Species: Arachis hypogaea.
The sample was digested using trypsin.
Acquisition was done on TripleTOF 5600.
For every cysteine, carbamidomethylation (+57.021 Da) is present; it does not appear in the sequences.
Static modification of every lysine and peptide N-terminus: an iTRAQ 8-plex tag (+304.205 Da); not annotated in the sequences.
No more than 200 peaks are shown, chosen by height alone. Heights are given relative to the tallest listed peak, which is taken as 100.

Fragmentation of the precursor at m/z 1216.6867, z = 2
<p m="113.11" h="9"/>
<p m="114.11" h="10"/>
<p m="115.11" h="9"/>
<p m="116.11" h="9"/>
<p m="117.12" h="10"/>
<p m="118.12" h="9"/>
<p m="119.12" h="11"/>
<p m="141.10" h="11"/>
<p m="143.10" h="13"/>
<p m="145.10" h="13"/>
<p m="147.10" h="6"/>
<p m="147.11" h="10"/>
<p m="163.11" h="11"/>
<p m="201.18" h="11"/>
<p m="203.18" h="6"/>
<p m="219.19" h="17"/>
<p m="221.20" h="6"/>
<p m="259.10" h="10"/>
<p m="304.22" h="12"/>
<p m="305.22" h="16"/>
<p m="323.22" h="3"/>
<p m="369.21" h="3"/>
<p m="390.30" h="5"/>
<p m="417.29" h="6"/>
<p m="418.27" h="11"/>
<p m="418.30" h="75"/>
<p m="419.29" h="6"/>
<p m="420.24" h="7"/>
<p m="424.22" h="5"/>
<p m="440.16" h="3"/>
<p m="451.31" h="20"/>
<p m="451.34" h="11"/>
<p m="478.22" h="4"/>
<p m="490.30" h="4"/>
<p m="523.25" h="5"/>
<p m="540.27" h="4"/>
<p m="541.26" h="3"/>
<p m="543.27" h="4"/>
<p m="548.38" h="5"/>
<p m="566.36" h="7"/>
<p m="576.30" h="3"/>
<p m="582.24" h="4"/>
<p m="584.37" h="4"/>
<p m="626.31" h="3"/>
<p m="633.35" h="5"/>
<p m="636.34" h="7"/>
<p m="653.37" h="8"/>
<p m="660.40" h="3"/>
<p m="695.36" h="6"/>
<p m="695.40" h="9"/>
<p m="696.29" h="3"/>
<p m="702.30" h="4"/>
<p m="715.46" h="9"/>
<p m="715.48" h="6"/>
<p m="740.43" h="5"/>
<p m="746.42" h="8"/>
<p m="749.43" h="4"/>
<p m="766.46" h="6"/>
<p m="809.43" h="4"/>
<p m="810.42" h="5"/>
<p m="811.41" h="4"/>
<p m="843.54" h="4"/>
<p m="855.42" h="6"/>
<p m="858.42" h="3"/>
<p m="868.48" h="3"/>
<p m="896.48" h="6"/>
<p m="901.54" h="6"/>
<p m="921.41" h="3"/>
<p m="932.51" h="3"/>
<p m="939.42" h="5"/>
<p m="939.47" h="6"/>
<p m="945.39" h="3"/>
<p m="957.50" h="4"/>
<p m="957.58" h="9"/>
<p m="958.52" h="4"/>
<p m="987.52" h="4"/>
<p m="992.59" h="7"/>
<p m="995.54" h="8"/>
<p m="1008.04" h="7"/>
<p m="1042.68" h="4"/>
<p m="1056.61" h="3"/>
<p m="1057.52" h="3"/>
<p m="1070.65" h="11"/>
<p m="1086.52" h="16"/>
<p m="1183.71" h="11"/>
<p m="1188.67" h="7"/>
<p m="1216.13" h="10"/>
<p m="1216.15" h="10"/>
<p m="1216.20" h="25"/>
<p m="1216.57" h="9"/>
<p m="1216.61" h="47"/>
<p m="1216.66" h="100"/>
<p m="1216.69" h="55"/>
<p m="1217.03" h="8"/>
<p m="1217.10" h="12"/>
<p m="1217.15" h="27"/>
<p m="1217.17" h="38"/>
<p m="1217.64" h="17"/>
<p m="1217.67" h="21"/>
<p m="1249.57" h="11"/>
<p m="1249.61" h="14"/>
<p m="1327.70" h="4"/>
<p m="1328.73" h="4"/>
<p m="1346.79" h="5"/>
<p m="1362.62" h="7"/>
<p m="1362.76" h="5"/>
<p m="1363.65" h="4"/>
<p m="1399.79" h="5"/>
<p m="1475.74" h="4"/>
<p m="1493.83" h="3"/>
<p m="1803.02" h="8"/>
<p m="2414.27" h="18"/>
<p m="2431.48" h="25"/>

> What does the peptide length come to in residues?
A total of 15 residues.

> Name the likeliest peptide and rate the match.
* LPSIQNIIYFEDEDK	99%

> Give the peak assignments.
y1 = 451.31, y3 = 695.40, y4 = 810.42, y5 = 939.47, y6 = 1086.52, y7 = 1249.57, y9 = 1475.74, y14++ = 1008.04, b1 = 418.30, b4 = 715.46, b6 = 957.58, b7 = 1070.65, b9 = 1346.79, b3-H2O = 584.37, a1 = 390.30, parent++ = 1216.66, tag reporter = 113.11, tag reporter = 114.11, tag reporter = 115.11, tag reporter = 116.11, tag reporter = 117.12, tag reporter = 118.12, tag reporter = 119.12